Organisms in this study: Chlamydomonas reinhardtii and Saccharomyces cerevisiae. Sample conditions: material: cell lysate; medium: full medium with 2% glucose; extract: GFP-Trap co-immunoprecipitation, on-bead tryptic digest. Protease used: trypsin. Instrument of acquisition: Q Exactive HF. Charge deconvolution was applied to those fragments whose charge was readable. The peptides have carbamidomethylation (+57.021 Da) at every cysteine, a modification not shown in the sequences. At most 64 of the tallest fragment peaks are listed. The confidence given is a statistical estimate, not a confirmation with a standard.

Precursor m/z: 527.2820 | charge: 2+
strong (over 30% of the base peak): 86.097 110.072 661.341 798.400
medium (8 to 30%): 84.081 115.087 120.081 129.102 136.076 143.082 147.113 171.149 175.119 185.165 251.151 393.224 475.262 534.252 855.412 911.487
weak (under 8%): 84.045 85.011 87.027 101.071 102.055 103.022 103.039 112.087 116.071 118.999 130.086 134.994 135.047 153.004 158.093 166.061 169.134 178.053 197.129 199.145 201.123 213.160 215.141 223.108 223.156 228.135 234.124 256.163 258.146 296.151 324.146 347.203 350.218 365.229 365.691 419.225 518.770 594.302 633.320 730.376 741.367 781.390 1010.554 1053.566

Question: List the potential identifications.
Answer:
1) [Carbamyl]-VIHWQATR | 85%
2) anything else | 15%

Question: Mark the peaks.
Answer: Imm-Q-NH3 (84.045), Imm-L/I (86.097), Imm-Q (101.071), Imm-H (110.072), Imm-R-NH3 (112.087), a(1) (115.087), b(1) (143.082), y(1)-NH3 (158.093), y(1) (175.119), int. IH-CO (223.156), int. IH (251.151), b(2) (256.163), int. HW-CO (296.151), int. HW (324.146), y(3) (347.203), a(3) (365.229), b(3) (393.224), y(4) (475.262), precursor-NH3(2+) (518.770), y(5) (661.341), y(6) (798.400), y(7) (911.487)

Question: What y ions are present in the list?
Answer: y1, y3, y4, y5, y6 and y7.

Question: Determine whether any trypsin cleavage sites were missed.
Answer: Missed cleavages: none.

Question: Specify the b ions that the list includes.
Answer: b1, b2 and b3.

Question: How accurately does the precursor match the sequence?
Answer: m/z (calc) = 527.2831; error = -2.0 ppm.